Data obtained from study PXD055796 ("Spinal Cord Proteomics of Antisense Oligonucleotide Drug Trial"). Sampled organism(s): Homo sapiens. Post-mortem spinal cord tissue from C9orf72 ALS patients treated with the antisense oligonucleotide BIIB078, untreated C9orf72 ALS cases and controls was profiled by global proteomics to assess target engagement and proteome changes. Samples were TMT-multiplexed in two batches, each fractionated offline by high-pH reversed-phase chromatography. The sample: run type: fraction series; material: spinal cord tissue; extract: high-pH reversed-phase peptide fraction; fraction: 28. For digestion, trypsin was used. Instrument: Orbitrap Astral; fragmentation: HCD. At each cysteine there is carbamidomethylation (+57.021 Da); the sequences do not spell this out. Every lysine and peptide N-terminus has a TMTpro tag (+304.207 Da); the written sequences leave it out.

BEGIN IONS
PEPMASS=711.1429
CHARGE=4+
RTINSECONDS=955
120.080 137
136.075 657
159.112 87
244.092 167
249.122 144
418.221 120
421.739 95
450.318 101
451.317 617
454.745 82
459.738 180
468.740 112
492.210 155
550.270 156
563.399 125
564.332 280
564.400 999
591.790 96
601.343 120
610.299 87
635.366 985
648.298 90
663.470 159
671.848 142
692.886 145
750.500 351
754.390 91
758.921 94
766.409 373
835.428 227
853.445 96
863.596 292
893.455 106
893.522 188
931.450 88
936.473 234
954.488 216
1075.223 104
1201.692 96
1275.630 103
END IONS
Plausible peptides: {"STAAMSTYTGIFTDQVLSVLK": "very strong, 99%"}
Elemental formula: C115[13C]14H211N25[15N]4O39S; Monoisotopic mass: 2840.5491 Da; Error: -2.3 ppm; Explained intensity: 71%; Bonds covered: 11 of 20; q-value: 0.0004; Protein match: Apolipoprotein C-II (APOC2, P02655); Location: 78-98; Protein's organism: Homo sapiens; Precursor neutral mass: 2840.542 Da; Stretches of unproven order: S1-A3, Y8-G10, I11-V16
Ion assignments: imm. F 120.080 | imm. Y 136.075 | int(DQ) 244.092 | int(FT) 249.122 | y1 451.317 | int(FTDQ) 492.210 | b3 564.332 | y2 564.400 | b4 635.366 | y3 663.470 | y4 750.500 | b5 766.409 | b6-H2O 835.428 | b6 853.445 | y5 863.596 | b7-H2O 936.473 | b7 954.488 | b10 1275.630